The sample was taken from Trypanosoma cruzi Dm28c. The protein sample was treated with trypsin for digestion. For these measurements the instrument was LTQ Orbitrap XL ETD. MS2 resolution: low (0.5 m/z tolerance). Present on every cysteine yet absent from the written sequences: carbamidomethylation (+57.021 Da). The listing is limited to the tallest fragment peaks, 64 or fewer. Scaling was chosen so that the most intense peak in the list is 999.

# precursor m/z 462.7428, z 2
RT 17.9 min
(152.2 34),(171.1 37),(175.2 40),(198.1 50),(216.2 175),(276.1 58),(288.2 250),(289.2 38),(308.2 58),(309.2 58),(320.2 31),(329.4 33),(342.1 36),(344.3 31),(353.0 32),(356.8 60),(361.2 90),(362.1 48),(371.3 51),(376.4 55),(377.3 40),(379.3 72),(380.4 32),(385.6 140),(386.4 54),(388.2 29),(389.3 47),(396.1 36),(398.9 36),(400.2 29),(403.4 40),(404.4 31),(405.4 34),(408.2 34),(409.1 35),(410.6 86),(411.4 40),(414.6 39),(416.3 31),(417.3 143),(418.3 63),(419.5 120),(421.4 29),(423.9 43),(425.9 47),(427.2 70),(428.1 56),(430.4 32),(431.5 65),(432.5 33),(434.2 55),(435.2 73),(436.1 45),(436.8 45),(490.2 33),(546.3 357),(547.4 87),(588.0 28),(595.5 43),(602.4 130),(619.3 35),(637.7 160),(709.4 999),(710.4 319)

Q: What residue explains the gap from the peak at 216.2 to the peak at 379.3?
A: gap=163.1; residue=tyrosine (Y); residue mass=163.1

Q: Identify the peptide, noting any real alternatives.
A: SKYEELR 0.99

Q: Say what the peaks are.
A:
ion	m/z
y1	175.2
y2	288.2
y3	417.3
y4	546.3
y5	709.4
y6(2+)	419.5
b2	216.2
b3	379.3
b3-H2O	361.2
b5-H2O	619.3
y4 isotope	547.4
y5 isotope	710.4

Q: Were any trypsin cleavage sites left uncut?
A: 1 (after K2).